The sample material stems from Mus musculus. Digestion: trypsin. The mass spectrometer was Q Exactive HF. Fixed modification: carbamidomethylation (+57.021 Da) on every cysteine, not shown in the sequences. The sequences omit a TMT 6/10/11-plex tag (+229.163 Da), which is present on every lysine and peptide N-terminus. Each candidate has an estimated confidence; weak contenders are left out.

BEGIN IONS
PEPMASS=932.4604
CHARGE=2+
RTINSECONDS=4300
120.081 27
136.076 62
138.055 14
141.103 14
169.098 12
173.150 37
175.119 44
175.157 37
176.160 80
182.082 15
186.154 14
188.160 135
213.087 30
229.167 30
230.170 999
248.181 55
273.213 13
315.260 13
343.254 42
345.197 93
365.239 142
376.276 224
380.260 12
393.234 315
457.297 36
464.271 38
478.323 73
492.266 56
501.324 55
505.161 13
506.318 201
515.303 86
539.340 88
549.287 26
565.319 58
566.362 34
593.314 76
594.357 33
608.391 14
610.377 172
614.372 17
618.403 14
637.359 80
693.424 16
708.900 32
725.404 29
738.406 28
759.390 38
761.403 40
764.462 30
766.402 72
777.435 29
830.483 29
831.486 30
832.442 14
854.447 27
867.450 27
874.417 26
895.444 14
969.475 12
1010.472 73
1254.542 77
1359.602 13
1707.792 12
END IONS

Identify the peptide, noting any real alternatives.
YLMEEDEDAYK
Reliability: near certain, 99%

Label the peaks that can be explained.
whole tag at 230.170 | b1+ at 393.234 | y1+ at 376.276 | b2+ at 506.318 | y3+ at 610.377 | a1+ at 365.239 | y2+ at 539.340 | b3+ at 637.359 | b8+ at 1254.542 | a2+ at 478.323 | b6+ at 1010.472 | b4+ at 766.402 | imm(Y) at 136.076 | y4+ at 725.404 | a4+ at 738.406 | y5+ at 854.447 | a5+ at 867.450 | b5+ at 895.444 | internal MEED at 505.161 | y6+ at 969.475

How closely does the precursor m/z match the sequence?
The theoretical m/z is 932.4580, which gives an error of +2.6 ppm.

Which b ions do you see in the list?
b1, b2, b3, b4, b5, b6 and b8.